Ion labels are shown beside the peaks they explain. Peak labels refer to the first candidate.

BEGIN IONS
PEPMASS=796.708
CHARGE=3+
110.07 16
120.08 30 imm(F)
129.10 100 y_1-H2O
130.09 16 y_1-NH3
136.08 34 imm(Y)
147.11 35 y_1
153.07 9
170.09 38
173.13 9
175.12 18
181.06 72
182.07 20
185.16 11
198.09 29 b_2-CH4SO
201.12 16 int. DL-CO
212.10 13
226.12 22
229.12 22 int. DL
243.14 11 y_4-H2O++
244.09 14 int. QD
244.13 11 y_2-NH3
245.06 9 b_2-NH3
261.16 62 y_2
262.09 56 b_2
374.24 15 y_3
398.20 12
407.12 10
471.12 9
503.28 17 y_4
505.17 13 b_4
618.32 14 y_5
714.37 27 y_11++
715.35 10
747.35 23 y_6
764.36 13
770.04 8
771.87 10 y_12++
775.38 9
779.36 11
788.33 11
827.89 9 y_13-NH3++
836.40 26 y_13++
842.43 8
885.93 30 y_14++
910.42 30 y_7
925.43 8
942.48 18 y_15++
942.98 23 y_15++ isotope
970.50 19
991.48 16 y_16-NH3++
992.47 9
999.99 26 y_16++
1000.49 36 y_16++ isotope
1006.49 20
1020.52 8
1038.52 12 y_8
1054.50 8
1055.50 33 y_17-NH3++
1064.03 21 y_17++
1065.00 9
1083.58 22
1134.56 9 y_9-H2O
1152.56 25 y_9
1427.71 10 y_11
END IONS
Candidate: NM(ox)QDLVEDFKNKYEDEINK
Probability: 0.99
Mods: oxidation on M2
Molecular formula: C102H158N26O38S
Calculated mass: 2387.0951 Da
Explained intensity: 67%
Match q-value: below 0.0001
Precursor neutral mass: 2387.102 Da
Order not fixed by the main ion series: N1-M2, F9-K10

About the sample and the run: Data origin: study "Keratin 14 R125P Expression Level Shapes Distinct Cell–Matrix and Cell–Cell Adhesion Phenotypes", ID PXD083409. Source organism: Homo sapiens. Experimental condition: material: integrin adhesion complexes from keratinocytes; time: 72 h culture; extract: DTBP-crosslinked integrin adhesion complex isolation, in-gel trypsin digestion. enzyme=trypsin. Analysis was carried out on Q Exactive HF.